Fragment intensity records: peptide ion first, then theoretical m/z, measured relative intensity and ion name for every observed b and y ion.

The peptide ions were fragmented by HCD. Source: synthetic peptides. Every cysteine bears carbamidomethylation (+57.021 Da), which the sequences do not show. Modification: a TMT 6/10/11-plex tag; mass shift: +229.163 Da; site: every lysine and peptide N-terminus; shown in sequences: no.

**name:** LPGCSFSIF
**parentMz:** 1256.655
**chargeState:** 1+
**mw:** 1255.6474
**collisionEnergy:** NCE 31
Peak m/z	Abundance	label
343.254	1.00	b1
440.307	0.04	b2
497.328	0.08	b3
657.359	0.18	b4
744.391	0.25	b5
891.460	0.27	b6
914.408	0.85	y8
978.492	0.67	b7
1091.576	0.43	b8

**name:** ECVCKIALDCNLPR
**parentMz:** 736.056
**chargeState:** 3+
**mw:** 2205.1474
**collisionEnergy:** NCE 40
Peak m/z	Abundance	label
175.119	0.23	y1
272.172	0.36	y2
359.213	0.29	b1
385.256	0.11	y3
499.299	0.06	y4
519.243	0.29	b2
568.304	0.50	b5^2+
618.312	0.17	b3
624.846	0.32	b6^2+
659.329	1.00	y5
660.364	0.48	b7^2+
714.913	0.04	y10^2+
716.906	0.15	b8^2+
774.420	0.50	b9^2+
778.343	0.16	b4
794.929	0.10	y11^2+
844.463	0.05	y12^2+
854.435	0.11	b10^2+
887.440	0.17	y7
911.457	0.27	b11^2+
924.478	0.14	y13^2+
958.477	0.40	y8
967.999	0.03	b12^2+
1016.525	0.07	b13^2+
1071.562	0.21	y9
1135.600	0.02	b5
1248.684	0.03	b6
1319.722	0.03	b7
1428.819	0.03	y10
1588.850	0.02	y11

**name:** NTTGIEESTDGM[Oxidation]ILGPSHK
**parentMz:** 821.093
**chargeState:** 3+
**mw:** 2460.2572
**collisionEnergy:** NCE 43
Peak m/z	Abundance	label
257.171	0.41	y2^2+
300.687	0.10	y3^2+
344.213	0.23	b1
349.213	0.18	y4^2+
376.276	1.00	y1
377.724	0.27	y5^2+
434.266	0.07	y6^2+
445.261	0.21	b2
513.335	0.59	y2
546.308	0.21	b3
600.367	0.33	y3
603.330	0.88	b4
697.419	0.51	y4
716.414	0.93	b5
754.441	0.72	y5
845.457	0.80	b6
867.525	0.32	y6
974.499	0.54	b7
980.609	0.05	y7
1043.502	0.09	b18^2+
1061.531	0.13	b8
1277.606	0.16	b10
1334.627	0.15	b11

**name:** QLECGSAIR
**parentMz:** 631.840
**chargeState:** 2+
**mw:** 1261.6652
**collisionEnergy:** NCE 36
Peak m/z	Abundance	label
175.119	1.00	y1
288.203	0.07	y2
358.229	0.68	b1
359.240	0.13	y3
446.272	0.04	y4
453.229	0.02	y8^2+
471.313	0.26	b2
503.294	0.11	y5
600.355	0.46	b3
663.324	0.35	y6
760.386	0.12	b4
792.367	0.25	y7
817.408	0.19	b5
904.440	0.40	b6
905.451	0.64	y8
975.477	0.59	b7
1088.561	0.29	b8

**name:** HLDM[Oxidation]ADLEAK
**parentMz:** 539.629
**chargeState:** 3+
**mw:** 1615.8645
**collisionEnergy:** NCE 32
Peak m/z	Abundance	label
298.174	0.20	b3^2+
367.229	0.09	b1
371.691	0.43	b4^2+
376.276	0.38	y1
407.210	0.12	b5^2+
447.313	0.72	y2
464.723	1.00	b6^2+
480.313	0.07	b2
521.265	0.05	b7^2+
576.355	0.51	y3
585.787	0.03	b8^2+
595.340	0.15	b3
689.440	0.18	y4
742.376	0.04	b4
804.466	0.08	y5
813.413	0.03	b5
875.504	0.03	y6
928.440	0.17	b6
1041.524	0.02	b7